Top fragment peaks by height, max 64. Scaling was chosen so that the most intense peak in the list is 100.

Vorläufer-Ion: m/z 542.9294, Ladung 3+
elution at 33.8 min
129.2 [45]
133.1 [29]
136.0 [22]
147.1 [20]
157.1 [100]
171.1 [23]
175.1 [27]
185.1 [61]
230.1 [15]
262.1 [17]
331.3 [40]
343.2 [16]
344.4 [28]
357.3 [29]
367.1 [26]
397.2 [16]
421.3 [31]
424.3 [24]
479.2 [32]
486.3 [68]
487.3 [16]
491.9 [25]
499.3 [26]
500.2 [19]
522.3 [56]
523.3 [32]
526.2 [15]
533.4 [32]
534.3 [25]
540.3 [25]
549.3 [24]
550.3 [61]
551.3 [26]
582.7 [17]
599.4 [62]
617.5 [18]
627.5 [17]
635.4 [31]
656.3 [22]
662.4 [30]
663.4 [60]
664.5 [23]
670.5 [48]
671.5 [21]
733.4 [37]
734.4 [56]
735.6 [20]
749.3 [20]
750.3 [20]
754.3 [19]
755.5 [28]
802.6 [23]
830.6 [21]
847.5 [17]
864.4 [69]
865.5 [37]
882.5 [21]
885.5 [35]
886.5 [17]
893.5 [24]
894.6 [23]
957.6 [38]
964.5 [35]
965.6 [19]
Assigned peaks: y1 +R = 175.1 | y3 +VM[Oxidation] = 421.3 | y4 +E = 550.3 | y5 +L = 663.4 | y6 +A = 734.4 | b5 = 533.4 | b6 +E = 662.4 | b7 +A = 733.4 | b7 2+ = 367.1 | b8 +C[Carbamidomethyl] = 893.5 | b9 +A = 964.5 | y1-H2O = 157.1 | y4 isotope = 551.3 | y5 isotope = 664.5 | y6 isotope = 735.6
Peptide matches:
1. LPHANEAC[Carbamidomethyl]ALEVM[Oxidation]R | 99%
Modifications: carbamidomethylation on C8 and oxidation on M13
Elemental formula: C67H111N21O22S2
Monoisotopic mass: 1625.7654 Da
Mass error: +0.6 ppm
Explained intensity: 30%
Source protein: Myosin H (TGME49_243250, A0A125YQD4)
Residues: 91-104
Residues the ladder does not order: L1-N5, V12-M13

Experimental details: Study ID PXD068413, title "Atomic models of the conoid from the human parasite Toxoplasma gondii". The sample was obtained from Toxoplasma gondii. Proteins were proteolysed with trypsin. The instrument was Orbitrap Eclipse. The fragment scans are low resolution (about ±0.5 m/z).